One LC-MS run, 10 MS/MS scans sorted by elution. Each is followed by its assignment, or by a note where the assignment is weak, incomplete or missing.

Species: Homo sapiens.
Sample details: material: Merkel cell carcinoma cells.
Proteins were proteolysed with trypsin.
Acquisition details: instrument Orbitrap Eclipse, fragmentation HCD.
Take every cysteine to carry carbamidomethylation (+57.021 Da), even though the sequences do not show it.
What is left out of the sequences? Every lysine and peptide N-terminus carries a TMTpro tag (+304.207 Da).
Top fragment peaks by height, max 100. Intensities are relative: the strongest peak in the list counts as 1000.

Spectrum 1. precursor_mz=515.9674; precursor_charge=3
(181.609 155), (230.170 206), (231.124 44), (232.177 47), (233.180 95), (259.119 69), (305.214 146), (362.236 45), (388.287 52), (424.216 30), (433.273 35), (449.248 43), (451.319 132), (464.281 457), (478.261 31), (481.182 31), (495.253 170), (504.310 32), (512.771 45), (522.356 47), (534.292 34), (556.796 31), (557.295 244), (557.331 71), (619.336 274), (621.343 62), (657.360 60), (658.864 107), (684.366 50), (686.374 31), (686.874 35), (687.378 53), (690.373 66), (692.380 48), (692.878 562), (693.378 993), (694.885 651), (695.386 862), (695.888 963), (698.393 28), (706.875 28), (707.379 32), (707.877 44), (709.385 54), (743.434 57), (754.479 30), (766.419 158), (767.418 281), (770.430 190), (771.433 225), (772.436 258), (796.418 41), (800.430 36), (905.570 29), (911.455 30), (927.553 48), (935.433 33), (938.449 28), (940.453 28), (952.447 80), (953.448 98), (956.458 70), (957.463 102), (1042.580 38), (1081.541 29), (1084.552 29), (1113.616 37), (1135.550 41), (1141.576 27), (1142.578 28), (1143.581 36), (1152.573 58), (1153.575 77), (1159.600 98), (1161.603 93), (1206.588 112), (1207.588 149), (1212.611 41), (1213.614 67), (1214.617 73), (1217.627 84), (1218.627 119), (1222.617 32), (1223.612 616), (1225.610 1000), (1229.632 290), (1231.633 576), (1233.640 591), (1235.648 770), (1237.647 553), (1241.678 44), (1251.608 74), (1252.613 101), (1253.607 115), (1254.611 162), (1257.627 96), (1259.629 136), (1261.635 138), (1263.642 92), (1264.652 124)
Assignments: none made
Proposed peptide: no peptide assigned

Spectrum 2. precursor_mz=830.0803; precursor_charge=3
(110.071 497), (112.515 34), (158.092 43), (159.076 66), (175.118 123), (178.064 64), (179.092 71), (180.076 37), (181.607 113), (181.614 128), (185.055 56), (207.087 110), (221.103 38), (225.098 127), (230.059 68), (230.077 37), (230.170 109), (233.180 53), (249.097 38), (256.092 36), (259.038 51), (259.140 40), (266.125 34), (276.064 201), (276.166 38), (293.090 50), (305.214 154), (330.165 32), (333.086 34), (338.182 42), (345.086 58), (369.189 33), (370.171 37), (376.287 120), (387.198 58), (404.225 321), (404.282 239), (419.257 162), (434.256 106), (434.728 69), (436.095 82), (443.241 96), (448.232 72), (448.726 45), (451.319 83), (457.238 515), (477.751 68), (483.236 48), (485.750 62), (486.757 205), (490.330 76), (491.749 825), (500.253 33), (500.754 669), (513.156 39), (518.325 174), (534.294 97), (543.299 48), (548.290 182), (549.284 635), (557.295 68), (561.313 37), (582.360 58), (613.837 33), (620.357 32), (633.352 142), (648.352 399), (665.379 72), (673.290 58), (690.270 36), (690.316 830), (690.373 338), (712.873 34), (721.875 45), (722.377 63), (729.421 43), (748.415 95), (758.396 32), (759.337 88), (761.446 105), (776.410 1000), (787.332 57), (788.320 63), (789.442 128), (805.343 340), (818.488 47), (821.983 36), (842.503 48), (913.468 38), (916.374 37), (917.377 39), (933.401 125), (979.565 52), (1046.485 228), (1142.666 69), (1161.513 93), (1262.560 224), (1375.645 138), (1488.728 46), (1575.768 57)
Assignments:
mz,ion
776.410,b4
690.316,y6
491.749,b6-H2O++
500.754,b6++
549.284,b2
457.238,b5++
110.071,Imm-H
648.352,b3
805.343,y7
404.225,y3
1046.485,y9
1262.560,y11
548.290,b7-H2O++
305.214,cleaved tag
1375.645,y12
225.098,int HS
933.401,y8
175.118,y1
207.087,int HS-H2O
434.256,b1
748.415,a4
1161.513,y10
448.232,b5-H2O++
557.295,b7++
722.377,b10++ isotope
788.320,y7-NH3
673.290,y6-NH3
387.198,y3-NH3
787.332,y7-H2O
1575.768,y14
1488.728,y13
721.875,b10++
448.726,b5-NH3++
158.092,y1-NH3
338.182,int HSI
259.140,y2-NH3
917.377,y8-NH3 isotope
913.468,b5
276.166,y2
916.374,y8-NH3
230.077,int ND
712.873,b10-H2O++
266.125,int QH
613.837,b8++
758.396,b4-H2O
330.165,int ITD
620.357,a3
Proposed peptide: EDVQHSIITDLQN(+0.98)GNDQTR
Estimated probability: 99%
Close rivals: -
Modifications: deamidation on N13
Calculated monoisotopic mass: 2487.2162 Da
Precursor error: +1.1 ppm
Explained intensity: 67%
Taxon: Homo sapiens
Stretches of unproven order: G14-D16

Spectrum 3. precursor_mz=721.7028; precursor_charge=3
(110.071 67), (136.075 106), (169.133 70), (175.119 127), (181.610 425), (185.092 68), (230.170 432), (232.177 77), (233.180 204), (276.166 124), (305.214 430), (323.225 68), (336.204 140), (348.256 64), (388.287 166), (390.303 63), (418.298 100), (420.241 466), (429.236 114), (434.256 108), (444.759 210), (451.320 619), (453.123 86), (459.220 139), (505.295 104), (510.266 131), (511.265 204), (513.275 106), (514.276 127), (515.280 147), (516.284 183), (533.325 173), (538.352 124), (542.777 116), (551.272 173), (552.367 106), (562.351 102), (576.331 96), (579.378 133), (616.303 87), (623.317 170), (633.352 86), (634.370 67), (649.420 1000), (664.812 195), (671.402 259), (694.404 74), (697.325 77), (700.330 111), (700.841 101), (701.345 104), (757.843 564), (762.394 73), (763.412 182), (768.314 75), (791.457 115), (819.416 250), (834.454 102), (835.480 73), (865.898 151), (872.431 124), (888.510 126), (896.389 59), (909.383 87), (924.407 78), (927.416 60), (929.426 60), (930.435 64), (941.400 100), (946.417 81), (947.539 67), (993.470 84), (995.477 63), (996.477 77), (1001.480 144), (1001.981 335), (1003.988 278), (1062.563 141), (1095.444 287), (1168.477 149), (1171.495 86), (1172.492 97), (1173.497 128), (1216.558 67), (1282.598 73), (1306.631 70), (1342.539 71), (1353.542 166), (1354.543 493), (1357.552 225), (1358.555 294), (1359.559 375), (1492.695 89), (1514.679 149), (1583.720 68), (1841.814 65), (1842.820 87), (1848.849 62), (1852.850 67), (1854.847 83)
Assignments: none made
Proposed peptide: no reliable match

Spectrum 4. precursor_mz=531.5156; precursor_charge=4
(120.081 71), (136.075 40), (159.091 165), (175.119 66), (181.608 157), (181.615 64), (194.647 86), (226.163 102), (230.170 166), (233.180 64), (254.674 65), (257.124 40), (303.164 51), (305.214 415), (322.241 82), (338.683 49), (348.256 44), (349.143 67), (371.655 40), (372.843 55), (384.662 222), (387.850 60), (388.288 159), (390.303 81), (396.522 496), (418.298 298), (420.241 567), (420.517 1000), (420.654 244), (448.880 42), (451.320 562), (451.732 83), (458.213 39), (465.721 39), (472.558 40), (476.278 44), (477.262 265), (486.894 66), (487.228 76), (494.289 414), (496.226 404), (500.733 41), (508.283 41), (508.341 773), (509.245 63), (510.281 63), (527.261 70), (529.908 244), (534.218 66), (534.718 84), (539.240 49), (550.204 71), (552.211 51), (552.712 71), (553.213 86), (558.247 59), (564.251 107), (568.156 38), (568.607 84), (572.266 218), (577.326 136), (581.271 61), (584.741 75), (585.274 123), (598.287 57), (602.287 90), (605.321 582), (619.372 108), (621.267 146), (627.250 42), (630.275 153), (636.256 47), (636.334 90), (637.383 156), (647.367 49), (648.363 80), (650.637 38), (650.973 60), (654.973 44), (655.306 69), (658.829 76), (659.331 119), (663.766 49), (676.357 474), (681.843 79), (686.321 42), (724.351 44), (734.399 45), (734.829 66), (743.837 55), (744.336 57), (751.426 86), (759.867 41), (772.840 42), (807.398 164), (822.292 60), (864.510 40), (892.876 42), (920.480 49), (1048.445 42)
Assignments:
mz,ion
508.341,y2
605.321,b3
420.241,b1
451.320,y1
676.357,b4
305.214,cleaved tag
477.262,b2
159.091,Imm-W
807.398,b5
637.383,y3
577.326,a3
659.331,b4-NH3
619.372,y3-H2O
226.163,y1++
602.287,y7++
751.426,y4
648.363,a4
658.829,y8++
527.261,parent-NH3++++
254.674,y2++
509.245,y6++
920.480,b6
734.399,y4-NH3
724.351,y9++
759.867,y10++
500.733,y6-NH3++
257.124,int GQA
864.510,y5
Proposed peptide: DGQAMLWDLNEGK + a calcium ion in place of two protons (+37.947 Da) (site open)
Estimated probability: 90%
Close rivals: -
Taxon: Homo sapiens

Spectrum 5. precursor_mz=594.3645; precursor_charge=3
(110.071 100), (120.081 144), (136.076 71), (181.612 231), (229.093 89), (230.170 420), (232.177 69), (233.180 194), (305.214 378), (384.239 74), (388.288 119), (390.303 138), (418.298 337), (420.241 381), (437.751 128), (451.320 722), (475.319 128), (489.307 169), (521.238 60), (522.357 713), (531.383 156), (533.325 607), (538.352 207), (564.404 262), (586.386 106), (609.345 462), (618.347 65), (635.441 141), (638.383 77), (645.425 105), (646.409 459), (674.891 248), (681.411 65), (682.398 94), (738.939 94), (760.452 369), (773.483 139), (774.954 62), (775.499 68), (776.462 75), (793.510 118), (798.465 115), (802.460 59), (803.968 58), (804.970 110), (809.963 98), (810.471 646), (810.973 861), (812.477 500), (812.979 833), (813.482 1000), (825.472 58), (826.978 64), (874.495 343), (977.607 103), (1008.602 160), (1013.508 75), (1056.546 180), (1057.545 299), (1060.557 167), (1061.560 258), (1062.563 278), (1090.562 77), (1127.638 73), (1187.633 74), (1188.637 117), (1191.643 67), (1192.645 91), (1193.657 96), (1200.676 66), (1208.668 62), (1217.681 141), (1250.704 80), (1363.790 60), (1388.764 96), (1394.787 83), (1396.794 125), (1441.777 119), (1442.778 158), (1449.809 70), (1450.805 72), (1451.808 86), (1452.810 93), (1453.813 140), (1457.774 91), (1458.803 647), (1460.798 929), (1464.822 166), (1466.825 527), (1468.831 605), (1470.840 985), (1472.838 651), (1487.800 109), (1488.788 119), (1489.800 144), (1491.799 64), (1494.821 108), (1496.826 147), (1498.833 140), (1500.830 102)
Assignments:
mz,ion
451.320,y1
305.214,cleaved tag
418.298,b1
564.404,y2
1008.602,y6
531.383,b2
1217.681,b8
773.483,b4
390.303,a1
798.465,y4
645.425,b3
682.398,y9++
1250.704,y8
1363.790,y9
Proposed peptide: LINQPLPDLK with a sodium ion in place of a proton (+21.982 Da); the site is not settled
Estimated probability: 40%
Close rivals: -

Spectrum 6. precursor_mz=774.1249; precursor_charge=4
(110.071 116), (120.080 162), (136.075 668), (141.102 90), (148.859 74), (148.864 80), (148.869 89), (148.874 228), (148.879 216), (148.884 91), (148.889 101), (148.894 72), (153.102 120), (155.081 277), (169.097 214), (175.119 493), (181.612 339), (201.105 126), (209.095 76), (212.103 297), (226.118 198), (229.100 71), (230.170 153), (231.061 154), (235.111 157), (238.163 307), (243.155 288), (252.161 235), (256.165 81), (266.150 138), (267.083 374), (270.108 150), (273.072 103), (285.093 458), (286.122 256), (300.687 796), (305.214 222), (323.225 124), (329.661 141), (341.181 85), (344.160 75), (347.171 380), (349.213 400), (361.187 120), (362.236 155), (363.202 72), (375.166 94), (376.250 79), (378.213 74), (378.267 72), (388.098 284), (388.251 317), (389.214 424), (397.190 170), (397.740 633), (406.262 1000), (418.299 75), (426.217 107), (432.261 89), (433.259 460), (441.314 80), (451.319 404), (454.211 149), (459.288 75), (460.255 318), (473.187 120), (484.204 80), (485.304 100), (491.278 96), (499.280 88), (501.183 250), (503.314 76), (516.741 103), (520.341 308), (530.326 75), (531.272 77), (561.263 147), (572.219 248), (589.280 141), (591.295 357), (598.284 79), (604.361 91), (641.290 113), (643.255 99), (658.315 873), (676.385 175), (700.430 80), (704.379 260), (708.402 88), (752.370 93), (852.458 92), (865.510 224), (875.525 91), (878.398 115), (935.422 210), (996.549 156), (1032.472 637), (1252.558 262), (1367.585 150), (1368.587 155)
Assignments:
mz,ion
406.262,b1
658.315,y6
136.075,Imm-Y
1032.472,y10
175.119,y1
389.214,y3
591.295,int PPPPAM
460.255,int PPPPA
212.103,int PGG
1252.558,y12
286.122,int PMG
865.510,b6
305.214,cleaved tag
935.422,y9
226.118,int GPA
397.190,int PPAM
996.549,b7
1368.587,y13 isotope
270.108,int PGD
1367.585,y13
454.211,int PMGPA
561.263,y5
329.661,y6++
266.150,int PPA
878.398,y8
641.290,y6-NH3
516.741,y10++
485.304,b2-H2O
375.166,int GYPG
484.204,int PGDVD
503.314,b2
363.202,int PPPA
378.267,a1
Proposed peptide: TPPPPAMIPMGPAYN(+0.98)GYPGGYPGDVDR isolated at M+1
Estimated probability: 90%
Close rivals: -
Modifications: deamidation on N15
Calculated monoisotopic mass: 3091.4744 Da
Explained intensity: 41%
Taxon: Homo sapiens
Stretches of unproven order: P3-A6, I8-Y14, G16-Y17, G20-Y21, G23-D24, V25-D26

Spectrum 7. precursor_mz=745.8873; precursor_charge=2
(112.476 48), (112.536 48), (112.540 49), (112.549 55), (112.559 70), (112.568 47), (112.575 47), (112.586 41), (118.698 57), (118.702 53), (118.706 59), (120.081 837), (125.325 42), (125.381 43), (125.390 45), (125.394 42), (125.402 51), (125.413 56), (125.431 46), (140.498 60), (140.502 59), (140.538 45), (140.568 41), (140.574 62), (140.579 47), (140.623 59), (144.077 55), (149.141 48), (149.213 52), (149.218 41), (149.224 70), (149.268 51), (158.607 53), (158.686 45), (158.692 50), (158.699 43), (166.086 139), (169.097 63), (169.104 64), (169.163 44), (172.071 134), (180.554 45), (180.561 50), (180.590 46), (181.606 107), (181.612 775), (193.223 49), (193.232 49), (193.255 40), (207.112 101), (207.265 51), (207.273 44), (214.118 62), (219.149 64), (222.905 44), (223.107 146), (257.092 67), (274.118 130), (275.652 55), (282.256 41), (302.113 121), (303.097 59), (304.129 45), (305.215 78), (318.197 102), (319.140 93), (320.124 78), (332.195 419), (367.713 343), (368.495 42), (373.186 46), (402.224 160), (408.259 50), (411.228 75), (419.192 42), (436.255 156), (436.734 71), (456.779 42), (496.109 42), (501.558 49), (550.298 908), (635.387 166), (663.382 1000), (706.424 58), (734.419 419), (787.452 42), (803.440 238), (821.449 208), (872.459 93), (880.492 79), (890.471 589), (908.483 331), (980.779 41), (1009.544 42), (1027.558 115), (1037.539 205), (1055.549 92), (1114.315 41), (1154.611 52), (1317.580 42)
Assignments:
mz,ion
663.382,b3
550.298,b2
120.081,Imm-F
890.471,b6-H2O
734.419,b4
908.483,b6
803.440,b5-H2O
821.449,b5
1037.539,b7-H2O
635.387,a3
436.255,b1
223.107,y2
166.086,y1
172.071,int NG
1027.558,a7
319.140,y3-H2O
1055.549,b7
880.492,a6
305.215,cleaved tag
320.124,y3-NH3
214.118,int VN
706.424,a4
144.077,int NG-CO
1154.611,b8
408.259,a1
419.192,y4-NH3
Proposed peptide: MNLASSFVNGF
Estimated probability: 99%
Close rivals: -
Modifications: only the fixed ones
Calculated monoisotopic mass: 1489.7560 Da
Precursor error: +2.7 ppm
Explained intensity: 53%
Taxon: Homo sapiens
Specificity: one end was not made by the enzyme
Stretches of unproven order: none

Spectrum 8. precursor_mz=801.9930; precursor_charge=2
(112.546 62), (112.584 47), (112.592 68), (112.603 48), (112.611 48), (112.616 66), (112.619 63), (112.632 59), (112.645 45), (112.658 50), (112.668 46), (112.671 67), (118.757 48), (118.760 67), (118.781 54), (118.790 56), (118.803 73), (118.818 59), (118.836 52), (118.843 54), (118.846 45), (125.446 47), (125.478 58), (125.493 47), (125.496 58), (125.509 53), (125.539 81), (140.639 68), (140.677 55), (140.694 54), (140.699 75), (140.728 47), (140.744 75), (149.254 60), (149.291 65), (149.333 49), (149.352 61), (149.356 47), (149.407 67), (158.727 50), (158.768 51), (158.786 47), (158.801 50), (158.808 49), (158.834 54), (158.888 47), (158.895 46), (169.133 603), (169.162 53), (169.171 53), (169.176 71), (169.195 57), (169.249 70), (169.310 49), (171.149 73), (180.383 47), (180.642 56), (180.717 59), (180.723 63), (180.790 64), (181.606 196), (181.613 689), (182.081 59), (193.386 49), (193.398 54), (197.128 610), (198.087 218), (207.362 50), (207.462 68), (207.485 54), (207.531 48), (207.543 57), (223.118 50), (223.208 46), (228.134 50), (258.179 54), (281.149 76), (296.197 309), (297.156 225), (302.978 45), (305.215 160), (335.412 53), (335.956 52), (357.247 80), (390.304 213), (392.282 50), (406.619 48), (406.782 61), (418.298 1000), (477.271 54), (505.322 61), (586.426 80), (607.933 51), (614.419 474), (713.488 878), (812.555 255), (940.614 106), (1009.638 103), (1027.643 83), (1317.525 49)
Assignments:
mz,ion
418.298,b1
713.488,b4
614.419,b3
296.197,int PVV
812.555,b5
390.304,a1
305.215,cleaved tag
940.614,b6
1009.638,b7-H2O
1027.643,b7
586.426,a3
281.149,y2
182.081,y1
477.271,y4
Proposed peptide: IPVVVQSVPVVY
Estimated probability: 99%
Close rivals: -
Modifications: only the fixed ones
Calculated monoisotopic mass: 1601.9717 Da
Precursor error: -0.2 ppm
Explained intensity: 35%
Taxon: Homo sapiens
Specificity: one end was not made by the enzyme
Stretches of unproven order: P2-V3, P9-V10

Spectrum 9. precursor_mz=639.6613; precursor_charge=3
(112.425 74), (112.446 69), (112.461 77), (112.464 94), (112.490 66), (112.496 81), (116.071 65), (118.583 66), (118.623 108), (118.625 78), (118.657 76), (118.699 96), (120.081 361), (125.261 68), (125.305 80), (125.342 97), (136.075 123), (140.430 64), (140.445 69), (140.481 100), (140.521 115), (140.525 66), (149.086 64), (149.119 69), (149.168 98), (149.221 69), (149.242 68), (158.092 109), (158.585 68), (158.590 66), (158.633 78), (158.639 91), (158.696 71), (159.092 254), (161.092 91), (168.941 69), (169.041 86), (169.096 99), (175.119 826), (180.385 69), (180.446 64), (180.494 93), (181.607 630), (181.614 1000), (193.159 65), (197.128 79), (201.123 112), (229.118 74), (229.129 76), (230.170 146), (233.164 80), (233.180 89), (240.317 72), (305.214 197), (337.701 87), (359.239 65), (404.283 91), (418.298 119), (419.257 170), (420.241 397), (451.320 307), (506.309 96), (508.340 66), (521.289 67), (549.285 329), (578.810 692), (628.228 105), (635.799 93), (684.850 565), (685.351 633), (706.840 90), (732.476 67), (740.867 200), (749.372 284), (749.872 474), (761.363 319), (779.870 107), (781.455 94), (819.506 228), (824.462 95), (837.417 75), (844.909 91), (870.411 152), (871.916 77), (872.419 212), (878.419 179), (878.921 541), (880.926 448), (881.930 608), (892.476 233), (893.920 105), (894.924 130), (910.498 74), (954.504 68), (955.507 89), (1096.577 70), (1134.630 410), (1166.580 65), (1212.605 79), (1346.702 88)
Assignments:
mz,ion
175.119,y1
578.810,y9++
685.351,y11++ isotope
684.850,y11++
749.872,y12++ isotope
420.241,b1
120.081,Imm-F
549.285,b2
761.363,b4
749.372,y12++
159.092,Imm-W
819.506,y7
305.214,cleaved tag
158.092,y1-NH3
506.309,y4
229.129,y2-NH3
732.476,y6
521.289,a2
359.239,y3
Proposed peptide: DEPDWESLIFLAR and a sodium ion in place of a proton (+21.982 Da), position not fixed by the fragments
Estimated probability: 90%
Close rivals: -
Taxon: Homo sapiens

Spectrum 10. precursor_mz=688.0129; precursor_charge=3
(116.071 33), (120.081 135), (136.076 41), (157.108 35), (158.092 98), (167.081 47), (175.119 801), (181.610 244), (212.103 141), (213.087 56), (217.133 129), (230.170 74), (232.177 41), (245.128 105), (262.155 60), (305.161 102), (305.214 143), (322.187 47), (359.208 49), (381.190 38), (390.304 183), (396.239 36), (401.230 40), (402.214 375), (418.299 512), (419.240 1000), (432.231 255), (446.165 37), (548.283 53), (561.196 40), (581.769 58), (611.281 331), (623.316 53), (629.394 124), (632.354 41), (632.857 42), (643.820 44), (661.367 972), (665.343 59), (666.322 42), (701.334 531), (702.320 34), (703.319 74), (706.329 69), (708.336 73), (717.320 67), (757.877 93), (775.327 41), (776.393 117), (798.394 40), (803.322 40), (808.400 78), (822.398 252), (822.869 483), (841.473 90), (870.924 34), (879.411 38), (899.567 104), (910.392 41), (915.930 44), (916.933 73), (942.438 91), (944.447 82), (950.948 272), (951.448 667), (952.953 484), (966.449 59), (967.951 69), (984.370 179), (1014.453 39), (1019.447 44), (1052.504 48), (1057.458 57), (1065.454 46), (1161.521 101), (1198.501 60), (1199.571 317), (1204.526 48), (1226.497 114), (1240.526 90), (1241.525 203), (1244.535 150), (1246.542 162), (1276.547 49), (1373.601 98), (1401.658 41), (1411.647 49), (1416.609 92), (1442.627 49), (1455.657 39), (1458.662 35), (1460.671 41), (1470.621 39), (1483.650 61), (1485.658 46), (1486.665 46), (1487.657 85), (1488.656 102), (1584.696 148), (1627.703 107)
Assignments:
mz,ion
419.240,y3
661.367,y5
175.119,y1
418.299,b1
822.869,y13++
402.214,y3-NH3
1199.571,y9
390.304,a1
305.214,cleaved tag
212.103,int PN
120.081,Imm-F
217.133,int PF-CO
629.394,b3
776.393,y6
1627.703,y13-NH3
245.128,int PF
305.161,y2-NH3
158.092,y1-NH3
1416.609,y11-NH3
717.320,y11++
548.283,y4
1052.504,y8
322.187,y2
1401.658,b9
401.230,y3-H2O
561.196,int D(+21.98)FFE
446.165,int PNPD(+21.98)
157.108,y1-H2O
Proposed peptide: IPNPDFFEDLEPFR and a sodium ion in place of a proton (+21.982 Da), position not fixed by the fragments
Estimated probability: 90%
Close rivals: -
Taxon: Homo sapiens